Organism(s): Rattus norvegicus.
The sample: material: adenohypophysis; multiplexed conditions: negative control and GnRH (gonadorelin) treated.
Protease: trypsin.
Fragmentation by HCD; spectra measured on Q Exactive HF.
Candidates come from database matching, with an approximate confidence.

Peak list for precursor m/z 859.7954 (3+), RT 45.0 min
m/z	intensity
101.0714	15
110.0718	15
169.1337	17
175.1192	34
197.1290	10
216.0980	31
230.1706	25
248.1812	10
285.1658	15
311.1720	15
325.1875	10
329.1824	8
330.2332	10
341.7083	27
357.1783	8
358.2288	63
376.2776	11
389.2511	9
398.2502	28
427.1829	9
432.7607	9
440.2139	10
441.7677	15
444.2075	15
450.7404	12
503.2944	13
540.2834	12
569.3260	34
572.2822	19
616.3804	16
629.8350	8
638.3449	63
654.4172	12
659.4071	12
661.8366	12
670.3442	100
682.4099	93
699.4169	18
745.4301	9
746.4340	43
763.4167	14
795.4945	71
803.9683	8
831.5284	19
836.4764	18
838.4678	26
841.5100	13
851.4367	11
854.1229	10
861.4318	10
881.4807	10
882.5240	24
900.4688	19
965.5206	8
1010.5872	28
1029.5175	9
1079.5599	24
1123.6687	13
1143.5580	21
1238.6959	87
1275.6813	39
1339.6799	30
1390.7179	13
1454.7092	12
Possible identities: {"[TMT6plex]-QPNIISQLDPVNEHM[Oxidation]LNTIR": "very strong"}
Mods: a TMT 6/10/11-plex tag on the N-terminus and oxidation on M15
Monoisotopic mass: 2576.3584 Da
Intensity explained: 81%
Cleavages seen: 16 of 19
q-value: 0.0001
From protein: ATP-dependent RNA helicase A (Dhx9, A0A8I6ABZ7)
Location: 1120-1139
Organism: Rattus norvegicus
Neutral mass: 2576.364 Da
Peak assignments: y1+ = 175.1192, y3+ = 389.2511, y4+ = 503.2944, y5+ = 616.3804, y6+ = 763.4167, y7+ = 900.4688, y7++ = 450.7404, y8+ = 1029.5175, y9+ = 1143.5580, y9++ = 572.2822, y11+ = 1339.6799, y11++ = 670.3442, y12+ = 1454.7092, b1+ = 358.2288, b3+ = 569.3260, b4+ = 682.4099, b5+ = 795.4945, b6+ = 882.5240, b7+ = 1010.5872, b8+ = 1123.6687, b9+ = 1238.6959, y6-CH4SO+ = 699.4169, y7-CH4SO+ = 836.4764, y8-CH4SO+ = 965.5206, y9-CH4SO+ = 1079.5599, y9-CH4SO++ = 540.2834, y11-CH4SO+ = 1275.6813, y11-CH4SO++ = 638.3449, y11-NH3++ = 661.8366, y12-CH4SO+ = 1390.7179, a1+ = 330.2332, a4+ = 654.4172, precursor-CH4SO+++ = 838.4678, precursor-NH3+++ = 854.1229, internal-PV-CO = 169.1337, internal-PV = 197.1290, internal-SQ = 216.0980, internal-PVN = 311.1720, internal-PNI = 325.1875, internal-ISQ = 329.1824, internal-QLD = 357.1783, internal-PVNE = 440.2139, internal-SQLD = 444.2075, immonium Q = 101.0714, immonium H = 110.0718, intact tag = 230.1706